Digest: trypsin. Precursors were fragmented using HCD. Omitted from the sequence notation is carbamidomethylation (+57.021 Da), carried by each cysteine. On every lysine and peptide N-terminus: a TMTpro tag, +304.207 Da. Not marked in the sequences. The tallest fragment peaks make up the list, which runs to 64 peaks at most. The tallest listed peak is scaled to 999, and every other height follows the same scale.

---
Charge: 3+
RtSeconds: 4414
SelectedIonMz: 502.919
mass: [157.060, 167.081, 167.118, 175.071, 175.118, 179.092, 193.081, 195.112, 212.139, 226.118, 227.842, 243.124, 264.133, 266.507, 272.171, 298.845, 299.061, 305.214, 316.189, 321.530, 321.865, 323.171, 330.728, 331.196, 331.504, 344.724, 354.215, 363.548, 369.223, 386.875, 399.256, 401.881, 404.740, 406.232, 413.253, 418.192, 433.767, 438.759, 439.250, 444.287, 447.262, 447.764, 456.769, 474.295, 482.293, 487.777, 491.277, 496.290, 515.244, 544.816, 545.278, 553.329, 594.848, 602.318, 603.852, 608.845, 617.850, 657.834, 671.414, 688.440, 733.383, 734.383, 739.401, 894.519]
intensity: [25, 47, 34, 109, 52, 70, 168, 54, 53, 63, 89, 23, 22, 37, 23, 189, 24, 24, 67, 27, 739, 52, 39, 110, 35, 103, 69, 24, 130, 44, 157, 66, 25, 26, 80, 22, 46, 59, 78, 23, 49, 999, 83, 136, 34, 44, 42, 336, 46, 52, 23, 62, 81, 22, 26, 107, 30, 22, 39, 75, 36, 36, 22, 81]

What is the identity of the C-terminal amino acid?
Serine (S).

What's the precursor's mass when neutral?
1505.735 Da; that is (m/z − 1.00728) times 3.

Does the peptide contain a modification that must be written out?
Yes. Reportable: phosphorylation on S5.

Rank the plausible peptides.
RLNHS[Phospho]PPQSS (0.99)

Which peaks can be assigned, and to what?
167.118 [internal PP-CO], 175.071 [y2-H2O], 193.081 [y2], 195.112 [internal PP], 226.118 [internal PQ], 305.214 [tag ion], 323.171 [internal PPQ], 344.724 [b3++], 404.740 [b4-NH3++], 413.253 [b4++], 418.192 [y4], 447.764 [b5-H3PO4++], 496.290 [b6-H3PO4++], 515.244 [y5], 544.816 [b7-H3PO4++], 545.278 [b6++], 608.845 [b8-H3PO4++], 657.834 [b8++], 671.414 [b3-NH3], 688.440 [b3], 894.519 [b5-H3PO4]

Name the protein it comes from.
RNA-binding protein 26 (RBM26, Q5T8P6), residues 123 to 132.

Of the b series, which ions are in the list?
b3, b4, b6 and b8.

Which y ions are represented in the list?
y2, y4 and y5.